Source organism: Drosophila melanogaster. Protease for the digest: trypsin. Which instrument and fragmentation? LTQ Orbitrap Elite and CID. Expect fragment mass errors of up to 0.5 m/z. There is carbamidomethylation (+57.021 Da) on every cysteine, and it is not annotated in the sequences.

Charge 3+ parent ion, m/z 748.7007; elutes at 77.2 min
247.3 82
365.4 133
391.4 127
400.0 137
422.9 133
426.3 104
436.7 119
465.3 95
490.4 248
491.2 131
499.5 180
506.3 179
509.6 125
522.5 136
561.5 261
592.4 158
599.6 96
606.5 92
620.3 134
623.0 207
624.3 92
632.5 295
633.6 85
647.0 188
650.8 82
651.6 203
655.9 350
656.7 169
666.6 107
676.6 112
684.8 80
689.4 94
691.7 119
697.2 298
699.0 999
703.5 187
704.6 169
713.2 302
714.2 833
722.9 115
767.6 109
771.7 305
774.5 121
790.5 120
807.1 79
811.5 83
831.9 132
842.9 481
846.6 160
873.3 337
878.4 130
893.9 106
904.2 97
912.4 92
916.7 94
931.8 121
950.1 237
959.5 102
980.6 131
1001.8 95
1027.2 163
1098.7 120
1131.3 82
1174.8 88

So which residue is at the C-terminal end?
Arginine, i.e. R.

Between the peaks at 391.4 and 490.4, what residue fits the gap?
gap=99.0; residue=valine (V); residue mass=99.1

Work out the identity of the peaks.
mz,ion
391.4,y3
490.4,y4
561.5,y5
632.5,y6
703.5,y7
774.5,y8
916.7,y10
620.3,b5
771.7,b15^2+
807.1,b16^2+
878.4,b18^2+
606.5,b11-H2O^2+
655.9,b12-H2O^2+
633.6,y6 13C

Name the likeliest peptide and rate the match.
EQDCSNIPLATVAAAAAAVESR
Assignment confidence: 99%
Could also be: -